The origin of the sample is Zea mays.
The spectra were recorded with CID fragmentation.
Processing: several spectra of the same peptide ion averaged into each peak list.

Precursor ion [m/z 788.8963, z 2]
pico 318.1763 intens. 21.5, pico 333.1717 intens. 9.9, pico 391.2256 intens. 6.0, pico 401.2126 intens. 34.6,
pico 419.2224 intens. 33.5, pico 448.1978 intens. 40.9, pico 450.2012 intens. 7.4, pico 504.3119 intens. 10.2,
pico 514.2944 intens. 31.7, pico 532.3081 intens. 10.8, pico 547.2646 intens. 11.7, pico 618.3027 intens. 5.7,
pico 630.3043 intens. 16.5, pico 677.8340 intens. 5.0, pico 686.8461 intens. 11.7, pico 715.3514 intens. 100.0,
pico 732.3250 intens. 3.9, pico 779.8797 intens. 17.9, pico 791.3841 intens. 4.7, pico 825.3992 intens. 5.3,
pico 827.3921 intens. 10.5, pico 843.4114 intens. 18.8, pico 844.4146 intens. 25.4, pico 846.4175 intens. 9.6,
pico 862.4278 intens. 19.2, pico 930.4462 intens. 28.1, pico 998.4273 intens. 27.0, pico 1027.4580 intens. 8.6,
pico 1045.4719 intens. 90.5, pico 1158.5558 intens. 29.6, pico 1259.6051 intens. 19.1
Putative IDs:
1) GFLTIN[+0.9840]SQPAVN[+0.9840]GEK [99%]
From protein: Methylenetetrahydrofolate reductase (NADH) 1 (Q9SE94)
Taxon: Zea mays
Peak annotations: b3 at 318.1763 | y3 at 333.1717 | a4 at 391.2256 | b4-H2O at 401.2126 | b4 at 419.2224 | y4 at 448.1978 | a5 at 504.3119 | b5-H2O at 514.2944 | b5 at 532.3081 | y5 at 547.2646 | y6 at 618.3027 | y12++ at 630.3043 | y13-H2O++ at 677.8340 | y13++ at 686.8461 | y7 at 715.3514 | precursor-H2O++ at 779.8797 | y8-H2O at 825.3992 | y8 at 843.4114 | b8-H2O at 844.4146 | b8 at 862.4278 | y9 at 930.4462 | y10-H2O at 1027.4580 | y10 at 1045.4719 | y11 at 1158.5558 | y12 at 1259.6051